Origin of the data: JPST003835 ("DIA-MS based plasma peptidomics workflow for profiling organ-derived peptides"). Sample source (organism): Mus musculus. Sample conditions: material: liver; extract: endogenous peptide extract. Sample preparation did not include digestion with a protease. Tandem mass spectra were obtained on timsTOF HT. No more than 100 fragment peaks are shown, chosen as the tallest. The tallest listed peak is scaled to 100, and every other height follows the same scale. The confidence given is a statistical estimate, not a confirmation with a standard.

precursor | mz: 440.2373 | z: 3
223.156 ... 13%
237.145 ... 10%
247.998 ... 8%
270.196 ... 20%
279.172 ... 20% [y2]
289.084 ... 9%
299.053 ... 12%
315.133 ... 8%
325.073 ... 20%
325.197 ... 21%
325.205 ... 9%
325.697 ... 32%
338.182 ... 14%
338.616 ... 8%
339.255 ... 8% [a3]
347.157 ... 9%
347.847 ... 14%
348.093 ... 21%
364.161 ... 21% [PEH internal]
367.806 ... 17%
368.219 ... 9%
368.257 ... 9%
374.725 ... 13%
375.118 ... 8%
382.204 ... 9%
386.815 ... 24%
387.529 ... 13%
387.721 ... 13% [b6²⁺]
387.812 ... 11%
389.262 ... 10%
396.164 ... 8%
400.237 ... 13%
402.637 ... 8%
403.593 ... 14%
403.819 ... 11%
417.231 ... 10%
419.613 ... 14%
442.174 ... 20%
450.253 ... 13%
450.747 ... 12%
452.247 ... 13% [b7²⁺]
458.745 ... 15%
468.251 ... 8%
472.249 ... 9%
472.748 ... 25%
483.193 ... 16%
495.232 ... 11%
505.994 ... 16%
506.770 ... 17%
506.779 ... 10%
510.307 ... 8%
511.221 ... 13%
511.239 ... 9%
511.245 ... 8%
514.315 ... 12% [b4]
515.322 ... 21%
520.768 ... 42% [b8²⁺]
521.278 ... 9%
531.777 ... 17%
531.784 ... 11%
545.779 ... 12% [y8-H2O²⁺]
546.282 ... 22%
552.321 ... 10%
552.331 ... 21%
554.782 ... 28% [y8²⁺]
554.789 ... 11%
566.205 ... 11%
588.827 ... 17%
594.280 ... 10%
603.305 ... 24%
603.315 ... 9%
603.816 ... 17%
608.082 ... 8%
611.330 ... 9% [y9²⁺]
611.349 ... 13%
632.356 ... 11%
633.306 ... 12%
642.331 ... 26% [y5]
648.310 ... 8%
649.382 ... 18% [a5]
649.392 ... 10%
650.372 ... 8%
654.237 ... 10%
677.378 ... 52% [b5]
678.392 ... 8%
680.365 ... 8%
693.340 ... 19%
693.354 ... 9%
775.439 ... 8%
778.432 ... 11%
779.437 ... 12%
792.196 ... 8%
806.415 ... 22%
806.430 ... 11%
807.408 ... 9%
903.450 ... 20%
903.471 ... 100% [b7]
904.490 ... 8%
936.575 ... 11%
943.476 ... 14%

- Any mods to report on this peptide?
  No modifications to list.

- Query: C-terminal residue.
  Leucine or isoleucine (L/I).

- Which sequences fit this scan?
  PLRFYPEHFL
Confidence in the match: high, 99%

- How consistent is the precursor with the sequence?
  Computed m/z 440.2363, giving +2.3 ppm error.

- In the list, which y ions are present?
  y2, y5, y8 and y9.

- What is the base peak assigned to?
  What appears at m/z 903.471 is b7, namely the first 7 residues (PLRFYPE), charge 1+.

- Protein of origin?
  Cytochrome P450 2D26 (Cyp2d26, Q8CIM7), residues 415 to 424 (other genes whose proteins hold it: 2).